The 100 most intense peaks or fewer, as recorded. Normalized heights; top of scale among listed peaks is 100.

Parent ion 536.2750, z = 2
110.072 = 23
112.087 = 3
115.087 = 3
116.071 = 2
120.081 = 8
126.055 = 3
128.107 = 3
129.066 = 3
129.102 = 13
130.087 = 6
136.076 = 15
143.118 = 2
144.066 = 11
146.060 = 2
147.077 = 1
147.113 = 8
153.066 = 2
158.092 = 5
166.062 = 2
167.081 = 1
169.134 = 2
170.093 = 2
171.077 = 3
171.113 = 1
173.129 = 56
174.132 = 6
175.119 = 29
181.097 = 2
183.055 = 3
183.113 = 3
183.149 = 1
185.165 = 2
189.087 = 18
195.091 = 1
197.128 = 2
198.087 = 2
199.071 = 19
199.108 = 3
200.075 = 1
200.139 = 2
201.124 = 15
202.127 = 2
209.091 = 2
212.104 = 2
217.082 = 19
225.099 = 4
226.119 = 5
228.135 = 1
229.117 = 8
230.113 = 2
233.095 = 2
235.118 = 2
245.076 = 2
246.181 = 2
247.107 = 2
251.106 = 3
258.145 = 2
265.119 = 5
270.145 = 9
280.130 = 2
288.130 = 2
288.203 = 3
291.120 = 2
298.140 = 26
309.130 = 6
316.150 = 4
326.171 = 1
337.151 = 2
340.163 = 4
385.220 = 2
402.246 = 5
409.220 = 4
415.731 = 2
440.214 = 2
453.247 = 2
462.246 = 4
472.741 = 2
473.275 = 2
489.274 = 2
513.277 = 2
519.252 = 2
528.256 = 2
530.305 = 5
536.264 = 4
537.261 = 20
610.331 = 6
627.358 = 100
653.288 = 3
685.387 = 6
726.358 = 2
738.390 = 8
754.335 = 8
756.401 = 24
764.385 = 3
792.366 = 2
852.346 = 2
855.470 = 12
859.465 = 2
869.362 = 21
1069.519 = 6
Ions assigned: 175.119 y1 +R, 288.203 y2 +I, 402.246 y3 +N, 530.305 y4 +Q, 627.358 y5 +P, 756.401 y6 +E, 855.470 y7 +V, 217.082 b2 +DT, 316.150 b3 +V, 158.092 y1-17, 385.220 y3-17, 513.277 y4-17, 610.331 y5-17, 738.390 y6-18, 199.071 b2-18, 298.140 b3-18, 189.087 a2, 173.129 int TV-28, 183.113 int TV-18, 200.139 int NI-28, 201.124 int TV, 226.119 int PQ, 228.135 int NI, 229.117 int VE, 326.171 int VEP, 340.163 int PQN, 453.247 int PQNI, 112.087 imm. R-17, 174.132 int TV-28 13C, 200.075 b2-18 13C, 202.127 int TV 13C
Best match: DTVEPQNIR [confident, 99%]
Modified residues: none; Elemental formula: C44H74N14O17; Precursor error: -0.2 ppm; Intensity explained: 58%; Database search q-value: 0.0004; Neutral mass: 1070.535 Da; Residues whose order the peaks leave open: D1-T2

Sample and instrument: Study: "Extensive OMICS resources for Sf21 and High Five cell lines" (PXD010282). The study covers Spodoptera frugiperda and Trichoplusia ni. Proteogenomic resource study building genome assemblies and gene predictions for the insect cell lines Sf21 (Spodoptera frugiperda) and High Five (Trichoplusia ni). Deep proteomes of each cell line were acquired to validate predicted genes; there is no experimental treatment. Sample conditions: strain: Sf21; material: cells; extract: tryptic peptides, high pH reversed-phase prefractionated; method: MaxQuant Andromeda peak list, HCD FTMS. The peptides come from proteins digested with trypsin. Processing: isotope clusters collapsed and converted to charge 1; other peaks left as measured.